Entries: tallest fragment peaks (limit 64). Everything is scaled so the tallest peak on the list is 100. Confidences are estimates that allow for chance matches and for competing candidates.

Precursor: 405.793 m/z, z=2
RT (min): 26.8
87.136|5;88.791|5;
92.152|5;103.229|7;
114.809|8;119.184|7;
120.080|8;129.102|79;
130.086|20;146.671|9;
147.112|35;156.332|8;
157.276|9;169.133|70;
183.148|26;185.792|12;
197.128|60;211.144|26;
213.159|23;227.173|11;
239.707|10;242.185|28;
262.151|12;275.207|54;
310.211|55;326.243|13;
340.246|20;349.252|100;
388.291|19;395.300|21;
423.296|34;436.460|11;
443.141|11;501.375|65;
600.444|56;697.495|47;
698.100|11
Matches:
1. LPVLIKK [99%]
Modified residues: none; Formula: C40H75N9O8; Monoisotopic mass: 809.5739 Da; Share of listed intensity explained: 84%; Cleavages seen: 6 of 6; Protein: Phospholipid/glycerol acyltransferase (Fjoh_0833, A5FLQ1); Location: 537-543; Taxon: Flavobacterium johnsoniae; Neutral mass: 809.571 Da; Order taken from the database: none
Fragment annotation:
147.112  y1
275.207  y2
388.291  y3
501.375  y4
600.444  y5
697.495  y6
349.252  y6++
211.144  b2
310.211  b3
423.296  b4
129.102  y1-H2O
130.086  y1-NH3
183.148  a2
395.300  a4
169.133  internal-PV-CO
197.128  internal-PV
213.159  internal-VL
227.173  internal-LI
242.185  internal-IK
326.243  internal-VLI

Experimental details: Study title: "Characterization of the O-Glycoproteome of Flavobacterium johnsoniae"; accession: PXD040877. Species of origin: Flavobacterium johnsoniae UW101. Experimental condition: strain: UW101; extract: SDS-PAGE gel bands, trypsin digest. The peptides come from proteins digested with trypsin. Data acquired on Orbitrap Fusion Lumos.